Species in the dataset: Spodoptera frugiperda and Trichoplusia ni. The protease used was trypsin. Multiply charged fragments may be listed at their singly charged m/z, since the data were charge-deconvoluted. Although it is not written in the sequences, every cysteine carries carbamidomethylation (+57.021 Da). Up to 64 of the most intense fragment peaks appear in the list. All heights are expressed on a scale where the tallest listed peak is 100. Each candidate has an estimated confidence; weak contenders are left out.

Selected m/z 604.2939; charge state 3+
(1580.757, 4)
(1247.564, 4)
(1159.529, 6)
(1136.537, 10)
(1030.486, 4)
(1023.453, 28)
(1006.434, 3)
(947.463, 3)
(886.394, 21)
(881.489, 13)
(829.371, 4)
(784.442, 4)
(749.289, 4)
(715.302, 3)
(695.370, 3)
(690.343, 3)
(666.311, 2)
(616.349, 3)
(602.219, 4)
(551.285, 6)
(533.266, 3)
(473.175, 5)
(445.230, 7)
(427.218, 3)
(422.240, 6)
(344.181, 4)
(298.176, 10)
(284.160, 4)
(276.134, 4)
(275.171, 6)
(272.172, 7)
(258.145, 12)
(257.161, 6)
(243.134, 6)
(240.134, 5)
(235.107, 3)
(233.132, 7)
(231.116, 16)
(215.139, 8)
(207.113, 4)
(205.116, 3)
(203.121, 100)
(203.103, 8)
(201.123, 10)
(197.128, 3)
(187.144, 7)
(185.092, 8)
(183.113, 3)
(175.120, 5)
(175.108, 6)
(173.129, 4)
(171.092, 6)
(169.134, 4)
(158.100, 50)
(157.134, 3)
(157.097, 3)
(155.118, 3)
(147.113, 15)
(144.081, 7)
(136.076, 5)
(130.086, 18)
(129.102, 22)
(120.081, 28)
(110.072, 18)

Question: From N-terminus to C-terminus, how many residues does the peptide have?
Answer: 15 amino acid residues.

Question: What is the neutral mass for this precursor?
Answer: The neutral mass is 1809.860 Da, from (m/z − 1.00728) × 3.

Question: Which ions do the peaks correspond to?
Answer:
147.113	y1
275.171	y2
422.240	y3
551.285	y4
666.311	y5
829.371	y6
886.394	y7
1023.453	y8
1136.537	y9
1580.757	y13
231.116	b2
129.102	y1-H2O
130.086	y1-NH3
257.161	y2-H2O
258.145	y2-NH3
1006.434	y8-NH3
1247.564	y10-H2O
203.121	a2
173.129	int(VT-CO)
175.108	int(TT-CO)
183.113	int(VT-H2O)
185.092	int(TT-H2O)
187.144	int(TL-CO)
197.128	int(TL-H2O)
201.123	int(VT)
203.103	int(TT)
215.139	int(TL)
243.134	int(LE)
276.134	int(FQ)
344.181	int(TLE)
445.230	int(TTLE)
473.175	int(HGYD)
110.072	Imm-H
120.081	Imm-F
136.076	Imm-Y

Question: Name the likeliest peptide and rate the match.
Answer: MVTTLELHGYDEFQK
Confidence: 99%
Could also be: none

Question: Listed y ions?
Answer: y1, y2, y3, y4, y5, y6, y7, y8, y9 and y13.